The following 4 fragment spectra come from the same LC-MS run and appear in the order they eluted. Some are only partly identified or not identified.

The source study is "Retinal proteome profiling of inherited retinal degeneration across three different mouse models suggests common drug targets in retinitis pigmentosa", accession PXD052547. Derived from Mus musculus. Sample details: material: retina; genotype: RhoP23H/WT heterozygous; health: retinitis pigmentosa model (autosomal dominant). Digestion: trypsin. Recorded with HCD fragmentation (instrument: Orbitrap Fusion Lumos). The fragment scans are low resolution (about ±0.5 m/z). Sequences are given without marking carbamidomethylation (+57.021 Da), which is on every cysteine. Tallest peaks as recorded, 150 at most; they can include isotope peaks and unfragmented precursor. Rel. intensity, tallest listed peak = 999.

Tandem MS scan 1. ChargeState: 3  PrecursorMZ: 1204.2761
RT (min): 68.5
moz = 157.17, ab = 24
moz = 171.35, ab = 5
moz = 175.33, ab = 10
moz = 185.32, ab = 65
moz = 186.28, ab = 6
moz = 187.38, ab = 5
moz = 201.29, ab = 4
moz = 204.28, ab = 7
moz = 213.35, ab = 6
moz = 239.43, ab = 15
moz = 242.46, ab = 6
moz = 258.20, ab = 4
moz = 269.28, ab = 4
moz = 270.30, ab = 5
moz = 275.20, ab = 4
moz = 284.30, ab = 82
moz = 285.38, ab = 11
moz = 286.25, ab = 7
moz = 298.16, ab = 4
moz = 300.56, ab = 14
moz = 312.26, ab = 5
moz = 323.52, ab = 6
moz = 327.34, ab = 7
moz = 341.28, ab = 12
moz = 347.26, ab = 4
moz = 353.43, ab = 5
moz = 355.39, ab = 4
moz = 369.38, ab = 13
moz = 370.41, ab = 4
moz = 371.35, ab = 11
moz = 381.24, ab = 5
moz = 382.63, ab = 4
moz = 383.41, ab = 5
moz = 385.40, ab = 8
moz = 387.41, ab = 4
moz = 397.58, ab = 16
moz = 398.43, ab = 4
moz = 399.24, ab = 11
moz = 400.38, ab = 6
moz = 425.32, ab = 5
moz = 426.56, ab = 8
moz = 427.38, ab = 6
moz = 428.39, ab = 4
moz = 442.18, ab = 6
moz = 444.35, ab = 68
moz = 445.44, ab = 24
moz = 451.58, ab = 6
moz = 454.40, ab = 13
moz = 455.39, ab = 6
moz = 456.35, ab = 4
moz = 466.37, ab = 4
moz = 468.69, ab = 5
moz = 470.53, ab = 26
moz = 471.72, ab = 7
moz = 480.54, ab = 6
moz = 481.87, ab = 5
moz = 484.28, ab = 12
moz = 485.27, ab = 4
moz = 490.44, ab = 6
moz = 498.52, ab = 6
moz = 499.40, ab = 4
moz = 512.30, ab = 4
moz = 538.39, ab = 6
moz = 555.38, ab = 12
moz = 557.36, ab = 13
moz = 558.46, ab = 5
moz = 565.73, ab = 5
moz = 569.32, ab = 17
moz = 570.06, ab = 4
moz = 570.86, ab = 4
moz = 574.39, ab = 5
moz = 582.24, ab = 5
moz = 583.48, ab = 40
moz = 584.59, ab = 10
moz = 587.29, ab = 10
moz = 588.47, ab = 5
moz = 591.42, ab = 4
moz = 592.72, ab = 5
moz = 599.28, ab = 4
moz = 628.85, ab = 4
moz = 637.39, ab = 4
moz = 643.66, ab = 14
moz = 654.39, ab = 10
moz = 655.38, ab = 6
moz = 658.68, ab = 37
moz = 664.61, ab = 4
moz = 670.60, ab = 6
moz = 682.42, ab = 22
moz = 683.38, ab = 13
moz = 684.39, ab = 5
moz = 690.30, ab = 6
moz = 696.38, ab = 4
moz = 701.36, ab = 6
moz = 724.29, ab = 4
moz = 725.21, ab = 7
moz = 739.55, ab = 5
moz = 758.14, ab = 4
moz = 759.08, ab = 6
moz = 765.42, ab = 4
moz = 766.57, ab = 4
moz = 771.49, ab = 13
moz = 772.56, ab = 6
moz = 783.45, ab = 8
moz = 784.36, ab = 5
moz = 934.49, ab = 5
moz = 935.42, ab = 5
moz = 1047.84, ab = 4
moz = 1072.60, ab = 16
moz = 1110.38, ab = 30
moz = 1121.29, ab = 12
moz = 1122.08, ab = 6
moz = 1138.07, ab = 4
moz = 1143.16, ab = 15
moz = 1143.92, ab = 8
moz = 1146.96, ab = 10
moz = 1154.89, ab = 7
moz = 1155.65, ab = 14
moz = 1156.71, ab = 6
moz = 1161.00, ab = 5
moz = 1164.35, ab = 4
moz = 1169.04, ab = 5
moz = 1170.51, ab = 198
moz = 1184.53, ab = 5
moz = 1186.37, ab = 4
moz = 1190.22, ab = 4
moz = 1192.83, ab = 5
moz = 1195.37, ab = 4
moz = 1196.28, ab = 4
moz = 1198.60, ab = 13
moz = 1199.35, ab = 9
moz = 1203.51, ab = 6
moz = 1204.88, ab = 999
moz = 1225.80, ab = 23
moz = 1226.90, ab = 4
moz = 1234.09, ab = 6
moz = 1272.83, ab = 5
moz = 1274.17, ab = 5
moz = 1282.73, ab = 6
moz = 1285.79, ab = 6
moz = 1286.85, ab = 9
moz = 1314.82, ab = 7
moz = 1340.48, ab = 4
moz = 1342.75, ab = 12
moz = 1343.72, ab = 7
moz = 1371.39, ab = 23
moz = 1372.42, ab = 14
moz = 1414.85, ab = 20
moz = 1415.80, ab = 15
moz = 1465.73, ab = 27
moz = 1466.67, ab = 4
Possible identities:
  ALVIGEVTSGGCQPPQ[Deamidated]TYHVDDTHLYITIPTAR (confidence 40%)
  none of these (confidence 60%)
Fragment matches: 175.33 [y1] | 347.26 [y3] | 444.35 [y4] | 557.36 [y5] | 658.68 [y6] | 771.49 [y7] | 1285.79 [y11] | 1170.51 [y20^2] | 1371.39 [y24^2] | 1414.85 [y25^2] | 185.32 [b2] | 284.30 [b3] | 454.40 [b5] | 583.48 [b6] | 682.42 [b7] | 1272.83 [b13] | 445.44 [y4 isotope] | 558.46 [y5 isotope] | 584.59 [b6 isotope] | 772.56 [y7 isotope]

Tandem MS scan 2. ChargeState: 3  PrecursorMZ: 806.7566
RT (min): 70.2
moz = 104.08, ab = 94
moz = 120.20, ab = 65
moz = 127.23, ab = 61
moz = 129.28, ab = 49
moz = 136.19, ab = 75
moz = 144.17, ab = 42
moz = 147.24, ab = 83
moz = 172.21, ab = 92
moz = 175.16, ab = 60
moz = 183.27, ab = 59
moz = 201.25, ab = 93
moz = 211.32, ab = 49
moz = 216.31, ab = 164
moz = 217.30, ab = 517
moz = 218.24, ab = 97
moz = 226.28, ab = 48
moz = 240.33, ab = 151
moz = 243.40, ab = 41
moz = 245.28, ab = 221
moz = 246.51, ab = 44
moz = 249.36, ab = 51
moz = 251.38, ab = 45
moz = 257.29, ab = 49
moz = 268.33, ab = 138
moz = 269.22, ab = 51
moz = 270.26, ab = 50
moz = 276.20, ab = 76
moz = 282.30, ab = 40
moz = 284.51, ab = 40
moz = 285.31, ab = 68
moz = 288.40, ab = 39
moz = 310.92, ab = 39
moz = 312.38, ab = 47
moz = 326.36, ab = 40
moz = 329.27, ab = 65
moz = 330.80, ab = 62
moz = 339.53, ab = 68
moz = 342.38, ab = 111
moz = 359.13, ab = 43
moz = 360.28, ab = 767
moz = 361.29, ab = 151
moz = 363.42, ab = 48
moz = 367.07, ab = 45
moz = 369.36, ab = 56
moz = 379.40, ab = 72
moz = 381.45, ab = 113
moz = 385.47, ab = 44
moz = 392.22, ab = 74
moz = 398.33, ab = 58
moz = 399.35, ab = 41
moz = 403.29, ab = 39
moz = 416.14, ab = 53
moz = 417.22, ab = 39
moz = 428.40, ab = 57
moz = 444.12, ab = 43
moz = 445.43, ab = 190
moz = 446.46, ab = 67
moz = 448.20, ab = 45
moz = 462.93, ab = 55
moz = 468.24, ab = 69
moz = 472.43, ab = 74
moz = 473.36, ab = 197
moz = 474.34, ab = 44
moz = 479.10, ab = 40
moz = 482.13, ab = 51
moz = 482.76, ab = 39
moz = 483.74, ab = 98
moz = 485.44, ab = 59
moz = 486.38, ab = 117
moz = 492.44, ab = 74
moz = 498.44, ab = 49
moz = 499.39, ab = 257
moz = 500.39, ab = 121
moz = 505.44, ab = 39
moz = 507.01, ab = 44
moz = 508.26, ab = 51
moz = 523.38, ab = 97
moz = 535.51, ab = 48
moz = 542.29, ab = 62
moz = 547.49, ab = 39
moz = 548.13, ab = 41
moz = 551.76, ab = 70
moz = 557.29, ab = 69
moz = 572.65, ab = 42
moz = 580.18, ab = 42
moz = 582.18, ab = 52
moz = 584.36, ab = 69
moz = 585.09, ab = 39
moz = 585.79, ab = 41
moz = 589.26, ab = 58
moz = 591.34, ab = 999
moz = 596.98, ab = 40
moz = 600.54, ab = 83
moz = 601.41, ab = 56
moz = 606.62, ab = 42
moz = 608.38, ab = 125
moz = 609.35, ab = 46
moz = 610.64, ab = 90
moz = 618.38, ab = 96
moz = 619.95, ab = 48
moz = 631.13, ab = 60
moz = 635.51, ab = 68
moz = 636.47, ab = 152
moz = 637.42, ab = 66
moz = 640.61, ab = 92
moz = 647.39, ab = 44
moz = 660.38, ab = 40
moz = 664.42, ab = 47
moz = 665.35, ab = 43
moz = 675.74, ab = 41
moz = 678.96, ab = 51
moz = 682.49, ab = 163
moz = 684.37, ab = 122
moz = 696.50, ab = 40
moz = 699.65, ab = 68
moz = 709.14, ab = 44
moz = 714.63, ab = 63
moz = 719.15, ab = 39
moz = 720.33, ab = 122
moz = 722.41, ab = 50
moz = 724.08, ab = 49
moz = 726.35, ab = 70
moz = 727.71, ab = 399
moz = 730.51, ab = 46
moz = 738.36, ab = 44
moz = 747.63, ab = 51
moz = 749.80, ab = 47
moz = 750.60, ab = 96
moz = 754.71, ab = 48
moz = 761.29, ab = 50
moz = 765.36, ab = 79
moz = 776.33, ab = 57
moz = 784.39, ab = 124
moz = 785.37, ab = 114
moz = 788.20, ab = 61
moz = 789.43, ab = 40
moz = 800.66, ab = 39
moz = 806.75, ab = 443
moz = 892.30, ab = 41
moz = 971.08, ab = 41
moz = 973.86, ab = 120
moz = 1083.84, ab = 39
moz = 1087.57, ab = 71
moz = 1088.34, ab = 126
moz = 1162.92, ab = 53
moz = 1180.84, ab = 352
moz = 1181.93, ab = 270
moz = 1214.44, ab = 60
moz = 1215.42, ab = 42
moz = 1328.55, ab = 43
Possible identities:
  MLDLYSQISSVPIGYN[Deamidated]HPALAK (confidence 45%)
  MLDLYSQISSVPIGYNHPALAK as its M+1 isotope (confidence 25%)
  none of these (confidence 30%)
Fragment matches, taking the likeliest candidate: 147.24 [y1] | 218.24 [y2] | 499.39 [y5] | 636.47 [y6] | 591.34 [y11^2] | 684.37 [y13^2] | 727.71 [y14^2] | 784.39 [y15^2] | 523.38 [y15^3] | 973.86 [y18^2] | 245.28 [b2] | 360.28 [b3] | 473.36 [b4] | 201.25 [y2-17] | 618.38 [b5-18] | 610.64 [b11-18^2] | 217.30 [a2] | 608.38 [a5] | 104.08 [M immonium] | 136.19 [Y immonium] | 361.29 [b3 isotope] | 474.34 [b4 isotope] | 637.42 [y6 isotope]

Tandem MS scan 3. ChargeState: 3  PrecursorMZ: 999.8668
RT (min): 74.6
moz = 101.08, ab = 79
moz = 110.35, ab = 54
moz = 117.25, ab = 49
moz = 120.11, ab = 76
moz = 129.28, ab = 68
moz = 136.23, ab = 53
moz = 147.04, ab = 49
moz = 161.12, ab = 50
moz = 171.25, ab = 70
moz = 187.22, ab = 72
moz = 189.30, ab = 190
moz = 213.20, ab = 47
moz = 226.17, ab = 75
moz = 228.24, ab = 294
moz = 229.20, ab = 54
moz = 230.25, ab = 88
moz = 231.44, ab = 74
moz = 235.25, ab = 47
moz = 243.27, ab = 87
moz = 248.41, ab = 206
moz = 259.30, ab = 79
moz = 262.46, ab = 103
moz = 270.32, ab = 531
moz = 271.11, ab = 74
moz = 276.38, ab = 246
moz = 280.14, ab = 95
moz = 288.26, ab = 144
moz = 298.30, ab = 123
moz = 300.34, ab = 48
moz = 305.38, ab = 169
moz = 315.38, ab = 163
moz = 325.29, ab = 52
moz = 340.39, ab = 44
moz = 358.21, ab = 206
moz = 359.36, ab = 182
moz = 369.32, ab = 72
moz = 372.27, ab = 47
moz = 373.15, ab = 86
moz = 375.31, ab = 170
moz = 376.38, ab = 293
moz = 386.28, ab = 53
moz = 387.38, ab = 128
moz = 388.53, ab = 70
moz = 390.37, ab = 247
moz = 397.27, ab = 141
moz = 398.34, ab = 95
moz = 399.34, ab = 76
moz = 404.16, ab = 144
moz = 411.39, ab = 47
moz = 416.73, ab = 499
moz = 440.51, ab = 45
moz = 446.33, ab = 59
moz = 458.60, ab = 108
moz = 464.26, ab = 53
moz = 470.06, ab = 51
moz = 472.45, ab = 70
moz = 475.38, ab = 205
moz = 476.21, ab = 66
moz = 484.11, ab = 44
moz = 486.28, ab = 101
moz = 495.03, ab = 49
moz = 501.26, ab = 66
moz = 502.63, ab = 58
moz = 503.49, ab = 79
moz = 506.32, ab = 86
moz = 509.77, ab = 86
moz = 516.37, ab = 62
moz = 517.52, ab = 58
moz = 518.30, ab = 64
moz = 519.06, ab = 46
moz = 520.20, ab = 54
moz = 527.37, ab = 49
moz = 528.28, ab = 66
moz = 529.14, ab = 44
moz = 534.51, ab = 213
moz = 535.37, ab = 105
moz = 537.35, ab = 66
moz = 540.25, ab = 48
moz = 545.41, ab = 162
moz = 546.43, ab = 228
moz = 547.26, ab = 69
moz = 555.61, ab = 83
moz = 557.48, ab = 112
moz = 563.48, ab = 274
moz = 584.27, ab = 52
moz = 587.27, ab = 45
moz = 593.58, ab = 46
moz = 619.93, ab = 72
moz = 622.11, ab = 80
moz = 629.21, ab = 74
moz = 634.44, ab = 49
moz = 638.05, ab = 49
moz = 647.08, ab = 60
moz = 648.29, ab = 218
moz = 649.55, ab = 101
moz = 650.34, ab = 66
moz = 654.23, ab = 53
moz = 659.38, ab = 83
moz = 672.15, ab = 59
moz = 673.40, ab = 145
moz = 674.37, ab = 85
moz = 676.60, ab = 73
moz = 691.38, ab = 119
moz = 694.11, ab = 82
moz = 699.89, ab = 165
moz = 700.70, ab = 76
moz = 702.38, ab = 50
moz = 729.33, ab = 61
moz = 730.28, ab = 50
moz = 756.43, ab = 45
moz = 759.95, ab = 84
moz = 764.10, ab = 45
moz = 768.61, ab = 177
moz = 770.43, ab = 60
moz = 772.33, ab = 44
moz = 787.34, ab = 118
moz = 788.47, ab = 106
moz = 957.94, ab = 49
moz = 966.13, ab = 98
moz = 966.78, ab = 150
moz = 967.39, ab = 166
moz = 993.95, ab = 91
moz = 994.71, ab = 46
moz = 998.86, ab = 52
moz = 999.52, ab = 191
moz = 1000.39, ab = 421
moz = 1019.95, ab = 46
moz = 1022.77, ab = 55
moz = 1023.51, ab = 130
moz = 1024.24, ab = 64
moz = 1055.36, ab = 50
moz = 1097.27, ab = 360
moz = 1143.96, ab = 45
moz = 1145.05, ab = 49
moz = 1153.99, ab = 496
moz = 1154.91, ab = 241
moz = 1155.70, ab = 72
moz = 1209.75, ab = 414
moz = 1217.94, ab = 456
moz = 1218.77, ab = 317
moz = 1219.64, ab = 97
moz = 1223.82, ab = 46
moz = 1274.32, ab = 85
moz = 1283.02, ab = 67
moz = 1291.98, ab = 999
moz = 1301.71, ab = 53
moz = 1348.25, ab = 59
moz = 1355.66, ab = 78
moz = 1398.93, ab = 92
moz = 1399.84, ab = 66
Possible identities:
  TSVQFQNFLPTVVHPGDLQ[Deamidated]TQLAVQTK (confidence 35%)
  TSVQFQNFLPTVVHPGDLQTQ[Deamidated]LAVQTK (confidence 25%)
  TSVQFQNFLPTVVHPGDLQTQLAVQTK as its M+1 isotope (confidence 20%)
  TSVQFQN[Deamidated]FLPTVVHPGDLQTQLAVQTK (confidence 10%)
Fragment matches, taking the likeliest candidate: 248.41 [y2] | 376.38 [y3] | 475.38 [y4] | 659.38 [y6] | 967.39 [y18^2] | 1097.27 [y20^2] | 1153.99 [y21^2] | 1291.98 [y23^2] | 189.30 [b2] | 288.26 [b3] | 563.48 [b5] | 691.38 [b6] | 230.25 [y2-18] | 171.25 [b2-18] | 270.32 [b3-18] | 545.41 [b5-18] | 673.40 [b6-18] | 1217.94 [b22-18^2 or y22^2] | 110.35 [H immonium] | 120.11 [F immonium] | 476.21 [y4 isotope]

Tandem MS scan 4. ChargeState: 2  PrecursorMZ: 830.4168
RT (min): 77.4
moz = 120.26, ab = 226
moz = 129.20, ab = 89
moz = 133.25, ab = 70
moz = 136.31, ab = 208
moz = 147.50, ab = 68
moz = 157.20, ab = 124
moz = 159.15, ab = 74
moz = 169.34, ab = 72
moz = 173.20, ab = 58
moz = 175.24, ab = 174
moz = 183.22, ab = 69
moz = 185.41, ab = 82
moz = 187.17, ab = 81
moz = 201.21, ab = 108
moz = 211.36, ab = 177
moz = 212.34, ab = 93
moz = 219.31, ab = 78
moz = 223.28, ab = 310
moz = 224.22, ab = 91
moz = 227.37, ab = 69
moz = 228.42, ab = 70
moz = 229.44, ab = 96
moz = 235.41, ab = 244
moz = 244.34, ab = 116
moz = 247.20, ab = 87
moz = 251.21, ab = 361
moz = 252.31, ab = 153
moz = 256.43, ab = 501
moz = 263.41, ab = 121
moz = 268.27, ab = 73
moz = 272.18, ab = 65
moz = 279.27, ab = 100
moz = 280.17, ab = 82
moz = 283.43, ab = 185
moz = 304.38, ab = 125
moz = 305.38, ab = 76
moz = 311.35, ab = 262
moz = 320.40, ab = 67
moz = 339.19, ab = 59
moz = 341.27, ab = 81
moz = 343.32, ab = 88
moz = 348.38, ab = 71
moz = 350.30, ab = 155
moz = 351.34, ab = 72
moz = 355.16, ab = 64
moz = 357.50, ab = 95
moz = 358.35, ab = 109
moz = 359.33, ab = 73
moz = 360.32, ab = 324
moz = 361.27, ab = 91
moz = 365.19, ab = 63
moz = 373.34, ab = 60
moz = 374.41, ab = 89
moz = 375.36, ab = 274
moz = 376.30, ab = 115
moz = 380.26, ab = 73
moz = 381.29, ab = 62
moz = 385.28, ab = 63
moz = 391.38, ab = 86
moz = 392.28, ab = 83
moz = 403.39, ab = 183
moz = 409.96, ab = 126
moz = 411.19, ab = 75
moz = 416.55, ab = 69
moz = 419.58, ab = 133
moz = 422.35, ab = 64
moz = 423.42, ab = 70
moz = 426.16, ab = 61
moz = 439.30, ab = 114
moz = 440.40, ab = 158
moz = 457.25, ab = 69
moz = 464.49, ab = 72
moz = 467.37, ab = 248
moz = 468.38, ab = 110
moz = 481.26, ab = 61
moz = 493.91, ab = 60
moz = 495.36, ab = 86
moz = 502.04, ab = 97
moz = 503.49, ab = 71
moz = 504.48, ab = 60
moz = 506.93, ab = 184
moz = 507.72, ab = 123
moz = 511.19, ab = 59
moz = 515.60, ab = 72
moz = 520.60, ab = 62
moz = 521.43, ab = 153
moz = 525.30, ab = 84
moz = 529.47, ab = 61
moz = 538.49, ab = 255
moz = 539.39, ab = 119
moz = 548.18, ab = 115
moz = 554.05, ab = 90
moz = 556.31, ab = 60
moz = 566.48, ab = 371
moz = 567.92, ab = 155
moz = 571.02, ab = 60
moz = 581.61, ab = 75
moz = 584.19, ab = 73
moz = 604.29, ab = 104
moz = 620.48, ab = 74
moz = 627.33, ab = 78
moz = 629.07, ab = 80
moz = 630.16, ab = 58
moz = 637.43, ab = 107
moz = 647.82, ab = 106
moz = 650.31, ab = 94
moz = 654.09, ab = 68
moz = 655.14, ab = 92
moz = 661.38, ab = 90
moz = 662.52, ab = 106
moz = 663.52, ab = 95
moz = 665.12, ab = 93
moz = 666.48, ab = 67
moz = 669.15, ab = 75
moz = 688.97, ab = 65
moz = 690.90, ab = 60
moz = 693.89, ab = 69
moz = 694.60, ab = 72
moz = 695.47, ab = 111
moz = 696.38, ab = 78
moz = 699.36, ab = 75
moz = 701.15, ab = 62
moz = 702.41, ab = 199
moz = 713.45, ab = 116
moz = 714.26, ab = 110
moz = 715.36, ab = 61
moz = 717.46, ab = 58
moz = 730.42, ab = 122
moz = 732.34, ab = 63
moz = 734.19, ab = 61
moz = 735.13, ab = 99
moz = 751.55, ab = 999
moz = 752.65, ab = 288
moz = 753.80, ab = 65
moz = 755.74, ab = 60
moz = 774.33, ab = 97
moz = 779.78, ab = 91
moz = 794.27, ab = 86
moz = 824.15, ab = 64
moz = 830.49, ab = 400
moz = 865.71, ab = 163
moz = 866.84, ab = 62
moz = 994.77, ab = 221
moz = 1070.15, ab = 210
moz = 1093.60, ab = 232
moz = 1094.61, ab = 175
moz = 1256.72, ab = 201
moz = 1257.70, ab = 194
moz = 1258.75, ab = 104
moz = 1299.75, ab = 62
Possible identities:
  VGVFYVENPFFGQR as its M+1 isotope (confidence 90%)
Fragment matches: 175.24 [y1] | 360.32 [y3] | 751.55 [y6] | 865.71 [y7] | 994.77 [y8] | 1093.60 [y9] | 1256.72 [y10] | 157.20 [b2] | 256.43 [b3] | 403.39 [b4] | 566.48 [b5] | 1299.75 [b11] | 343.32 [y3-17] | 385.28 [b4-18] | 129.20 [a2] | 375.36 [a4] | 538.49 [a5] | 637.43 [y5-17 or a6] | 120.26 [F immonium] | 136.31 [Y immonium] | 361.27 [y3 isotope] | 752.65 [y6 isotope] | 866.84 [y7 isotope] | 1094.61 [y9 isotope] | 1257.70 [y10 isotope]